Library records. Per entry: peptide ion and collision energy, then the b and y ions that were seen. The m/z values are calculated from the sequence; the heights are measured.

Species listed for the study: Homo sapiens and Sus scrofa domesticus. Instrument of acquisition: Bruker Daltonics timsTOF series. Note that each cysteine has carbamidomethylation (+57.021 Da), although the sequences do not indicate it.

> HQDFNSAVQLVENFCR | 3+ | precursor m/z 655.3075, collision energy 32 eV
381.152:146 b3
400.670:999 b7^2+
450.204:585 b8^2+
482.218:81 y3
570.775:171 b10^2+
596.261:569 y4
642.263:552 b5
725.304:325 y5
729.295:837 b6
800.332:625 b7
824.372:179 y6
899.401:374 b8
937.456:309 y7
1027.459:73 b9
1065.515:406 y8
1164.583:292 y9
1322.652:154 y11

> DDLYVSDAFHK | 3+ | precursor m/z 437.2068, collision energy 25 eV
231.061:496 b2
284.172:434 y2
344.145:655 b3
352.672:682 y6^2+
402.206:675 y7^2+
431.240:351 y3
483.738:386 y8^2+
502.277:565 y4
617.304:393 y5
704.336:999 y6
803.405:620 y7
966.468:186 y8

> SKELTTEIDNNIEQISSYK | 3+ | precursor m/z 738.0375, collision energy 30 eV
310.176:264 y2
345.177:245 b3
363.195:426 y6^2+
397.208:553 y3
458.261:358 b4
484.240:632 y4
484.258:656 y8^2+
509.259:255 b9^2+
541.280:333 y9^2+
559.309:108 b5
566.280:392 b10^2+
597.324:387 y5
623.302:509 b11^2+
655.815:441 y11^2+
660.356:264 b6
679.844:333 b12^2+
712.357:504 y12^2+
725.383:328 y6
744.365:333 b13^2+
789.399:387 b7
854.425:999 y7
864.936:539 b15^2+
902.483:166 b8
908.452:294 b16^2+
967.509:157 y8
998.989:411 y17^2+
1017.510:279 b9
1081.552:220 y9
1195.595:127 y10
1245.596:225 b11
1423.706:166 y12

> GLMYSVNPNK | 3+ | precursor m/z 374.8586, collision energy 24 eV
261.156:999 y2
302.153:547 b3
358.208:634 y3
465.217:452 b4
472.251:769 y4
552.249:817 b5
571.320:174 y5
651.317:95 b6
658.352:444 y6
821.415:341 y7

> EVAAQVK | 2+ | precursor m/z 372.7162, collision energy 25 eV
246.181:290 y2
374.240:527 y3
445.277:262 y4
516.314:999 y5
615.382:309 y6

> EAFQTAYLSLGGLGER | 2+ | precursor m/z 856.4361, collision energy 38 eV
304.162:670 y2
348.155:648 b3
361.183:362 y3
476.214:779 b4
531.289:428 y5
577.262:384 b5
588.310:417 y6
648.299:999 b6
701.394:768 y7
788.426:790 y8
811.362:395 b7
901.510:626 y9
924.446:966 b8
1011.478:110 b9
1064.573:593 y10
1135.611:252 y11
1236.658:296 y12
1364.717:637 y13

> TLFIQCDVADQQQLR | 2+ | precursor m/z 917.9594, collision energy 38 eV
215.139:859 b2
288.203:687 y2
362.207:473 b3
416.262:473 y3
475.292:494 b4
544.320:580 y4
603.350:537 b5
672.379:999 y5
763.381:226 b6
787.406:666 y6
858.443:719 y7
878.408:193 b7
977.476:784 b8
1072.538:408 y9
1232.569:612 y10
1291.599:247 b11
1360.627:473 y11
1660.800:677 b14

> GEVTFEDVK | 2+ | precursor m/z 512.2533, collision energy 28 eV
246.181:613 y2
361.208:886 y3
387.187:603 b4
490.251:358 y4
637.319:999 y5
738.367:895 y6
837.435:396 y7

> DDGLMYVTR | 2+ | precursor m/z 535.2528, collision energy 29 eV
231.061:308 b2
276.167:375 y2
288.083:412 b3
375.235:433 y3
401.167:221 b4
532.207:358 b5
538.298:807 y4
669.339:999 y5
695.271:270 b6
782.423:162 y6
839.444:275 y7

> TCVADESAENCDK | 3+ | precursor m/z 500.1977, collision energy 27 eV
262.086:583 b2
262.140:840 y2
361.154:513 b3
422.170:999 y3
432.191:539 b4
536.213:760 y4
547.218:495 b5
665.256:583 y5
676.261:486 b6
736.293:663 y6
763.293:451 b7
823.325:327 y7
952.368:407 y8

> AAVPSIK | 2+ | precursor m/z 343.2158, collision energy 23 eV
260.197:164 y2
347.229:425 y3
444.282:999 y4
543.350:413 y5
614.387:390 y6

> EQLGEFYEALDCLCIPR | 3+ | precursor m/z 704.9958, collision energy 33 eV
272.172:882 y2
385.256:383 y3
545.286:425 y4
557.257:617 b5
658.370:574 y5
704.325:595 b6
818.401:308 y6
867.388:542 b7
933.428:999 y7
996.431:425 b8
1067.468:330 b9
1117.549:361 y9
1180.552:500 b10

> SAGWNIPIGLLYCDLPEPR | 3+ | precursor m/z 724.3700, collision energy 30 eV
249.637:977 y4^2+
401.214:889 y3
498.267:549 y4
516.220:538 b5
525.240:801 y8^2+
611.351:999 y5
629.304:571 b6
666.834:922 y11^2+
726.378:900 y6
771.903:878 y13^2+
839.441:505 b8
896.462:692 b9
1009.547:702 b10
1049.472:626 y8
1122.631:263 b11

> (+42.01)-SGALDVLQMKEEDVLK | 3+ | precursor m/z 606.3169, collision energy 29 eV
258.108:200 b3
260.197:425 y2
371.193:75 b4
560.289:724 y9^2+
585.288:325 b6
603.335:383 y5
616.831:533 y10^2+
666.366:400 y11^2+
723.879:799 y12^2+
732.377:150 y6
780.421:466 y13^2+
815.940:999 y14^2+
844.450:516 y15^2+
991.513:92 y8
1119.571:300 y9
1232.656:233 y10
1331.724:75 y11